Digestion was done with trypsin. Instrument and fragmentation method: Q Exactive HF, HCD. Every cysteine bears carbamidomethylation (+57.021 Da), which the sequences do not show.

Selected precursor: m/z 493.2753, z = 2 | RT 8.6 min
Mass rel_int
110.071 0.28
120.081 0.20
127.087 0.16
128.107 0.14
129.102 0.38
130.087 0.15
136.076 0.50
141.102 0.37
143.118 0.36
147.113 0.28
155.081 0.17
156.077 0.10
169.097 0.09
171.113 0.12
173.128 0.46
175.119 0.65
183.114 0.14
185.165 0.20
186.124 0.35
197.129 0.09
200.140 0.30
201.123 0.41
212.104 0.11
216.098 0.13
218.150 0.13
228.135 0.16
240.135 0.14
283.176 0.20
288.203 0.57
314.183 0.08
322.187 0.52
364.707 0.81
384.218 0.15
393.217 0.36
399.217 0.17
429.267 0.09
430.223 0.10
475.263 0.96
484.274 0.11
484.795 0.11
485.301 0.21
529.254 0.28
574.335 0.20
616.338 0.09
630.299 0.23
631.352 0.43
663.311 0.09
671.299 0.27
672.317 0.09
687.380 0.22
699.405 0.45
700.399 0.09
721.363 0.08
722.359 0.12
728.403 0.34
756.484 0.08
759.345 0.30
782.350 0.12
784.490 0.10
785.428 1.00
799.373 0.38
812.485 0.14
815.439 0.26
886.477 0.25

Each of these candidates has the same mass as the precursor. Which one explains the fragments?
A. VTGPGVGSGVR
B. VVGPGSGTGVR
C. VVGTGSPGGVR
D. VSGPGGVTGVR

Candidate A, VTGPGVGSGVR. b and y ions with a match: 10 for A, 2 for B, 2 for C and 2 for D.

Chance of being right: 99%
Marked peaks: a2+ (173.128), y1+ (175.119), b2-H2O+ (183.114), b2+ (201.123), int(GPG) (212.104), b3-H2O+ (240.135), y3-NH3+ (314.183), y8++ (364.707), y9++ (393.217), y5+ (475.263), prec-H2O++ (484.274), y6+ (574.335), y7+ (631.352), y8+ (728.403), y9+ (785.428), y10+ (886.477)